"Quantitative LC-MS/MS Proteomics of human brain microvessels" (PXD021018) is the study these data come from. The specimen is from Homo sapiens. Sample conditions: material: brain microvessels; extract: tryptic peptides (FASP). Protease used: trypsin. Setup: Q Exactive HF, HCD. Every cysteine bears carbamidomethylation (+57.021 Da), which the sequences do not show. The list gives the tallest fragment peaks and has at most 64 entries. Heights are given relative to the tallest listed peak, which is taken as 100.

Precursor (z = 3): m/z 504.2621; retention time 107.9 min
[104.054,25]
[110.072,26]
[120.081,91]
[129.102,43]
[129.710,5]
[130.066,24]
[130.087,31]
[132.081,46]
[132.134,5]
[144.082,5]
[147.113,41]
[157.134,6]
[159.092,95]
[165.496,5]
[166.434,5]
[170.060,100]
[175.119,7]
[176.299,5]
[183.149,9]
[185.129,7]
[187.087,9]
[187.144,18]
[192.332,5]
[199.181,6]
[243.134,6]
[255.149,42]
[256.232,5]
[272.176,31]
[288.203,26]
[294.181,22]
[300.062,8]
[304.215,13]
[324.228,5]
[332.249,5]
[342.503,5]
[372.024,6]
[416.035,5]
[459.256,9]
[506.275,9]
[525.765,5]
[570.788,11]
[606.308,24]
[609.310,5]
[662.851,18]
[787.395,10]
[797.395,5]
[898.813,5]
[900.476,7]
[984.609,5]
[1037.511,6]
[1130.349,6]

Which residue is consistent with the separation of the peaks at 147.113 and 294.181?
The distance between the peaks is 147.068, which fits the residue mass of phenylalanine (F), 147.068.

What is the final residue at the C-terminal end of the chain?
Lysine, written K.

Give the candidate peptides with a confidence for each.
WLATIERSEMFK
Conf.: firm
Other contenders: none

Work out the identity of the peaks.
159.092 (imm. W), 120.081 (imm. F), 129.102 (y1-H2O), 147.113 (y1), 130.087 (y1-NH3), 272.176 (a2), 104.054 (imm. M), 606.308 (y10++), 294.181 (y2), 662.851 (y11++), 570.788 (y9++), 185.129 (int LA), 157.134 (int LA-CO), 243.134 (int IE), 797.395 (y6)